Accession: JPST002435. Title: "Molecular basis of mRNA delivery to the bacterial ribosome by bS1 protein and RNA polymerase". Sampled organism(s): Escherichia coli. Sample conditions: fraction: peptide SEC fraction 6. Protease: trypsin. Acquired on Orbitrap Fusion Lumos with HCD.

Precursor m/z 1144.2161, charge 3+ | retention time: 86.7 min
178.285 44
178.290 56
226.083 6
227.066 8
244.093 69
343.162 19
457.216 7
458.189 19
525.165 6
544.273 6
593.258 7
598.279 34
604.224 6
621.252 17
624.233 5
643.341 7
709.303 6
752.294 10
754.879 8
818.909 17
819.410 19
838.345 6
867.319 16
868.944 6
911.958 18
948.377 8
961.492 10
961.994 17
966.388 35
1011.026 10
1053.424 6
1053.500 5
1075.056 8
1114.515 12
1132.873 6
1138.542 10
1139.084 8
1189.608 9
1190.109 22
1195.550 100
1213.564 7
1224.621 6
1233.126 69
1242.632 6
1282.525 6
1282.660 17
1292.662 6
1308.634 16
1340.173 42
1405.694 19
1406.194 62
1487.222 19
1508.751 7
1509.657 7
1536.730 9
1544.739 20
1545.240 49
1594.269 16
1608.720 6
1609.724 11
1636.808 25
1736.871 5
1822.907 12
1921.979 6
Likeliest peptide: DQVDYMDVSTQQVVSVGASLIPFLEHDD[-18.0106]ANR, probability 80% / DQVDYMDVSTQQVVSVGASLIPFLEHD[-18.0106]DANR, probability 5%
These differ only in where the modification sits.
From protein: DNA-directed RNA polymerase subunit beta (rpoB, P0A8V4) | Location: 648-678
Labelled peaks for the first candidate:
| m/z | ion |
|---|---|
| 226.083 | b2-H2O |
| 227.066 | b2-NH3 |
| 244.093 | b2 |
| 343.162 | b3 |
| 457.216 | y4 |
| 458.189 | b4 |
| 525.165 | internal DYMD |
| 593.258 | a5 |
| 598.279 | y10(2+) |
| 604.224 | b5-NH3 |
| 621.252 | b5 |
| 709.303 | y6 |
| 752.294 | b6 |
| 754.879 | y13(2+) |
| 818.909 | y15(2+) |
| 819.410 | y15(2+) isotope |
| 838.345 | y7 |
| 867.319 | b7 |
| 911.958 | y17(2+) |
| 948.377 | b8-H2O |
| 961.492 | y18(2+) |
| 961.994 | y18(2+) isotope |
| 966.388 | b8 |
| 1011.026 | y19(2+) |
| 1053.424 | b9 |
| 1075.056 | y20(2+) |
| 1138.542 | precursor-NH3(3+) |
| 1139.084 | y21(2+) |
| 1189.608 | y22(2+) |
| 1190.109 | y22(2+) isotope |
| 1195.550 | y10 |
| 1224.621 | y23-NH3(2+) |
| 1233.126 | y23(2+) |
| 1282.525 | b11 |
| 1282.660 | y24(2+) |
| 1308.634 | y11 |
| 1340.173 | y25(2+) |
| 1405.694 | y26(2+) |
| 1406.194 | y26(2+) isotope |
| 1487.222 | y27(2+) |
| 1508.751 | y13 |
| 1509.657 | b13 |
| 1544.739 | y28(2+) |
| 1545.240 | y28(2+) isotope |
| 1594.269 | y29(2+) |
| 1608.720 | b14 |
| 1609.724 | b14 isotope |
| 1636.808 | y15 |
| 1822.907 | y17 |
| 1921.979 | y18 |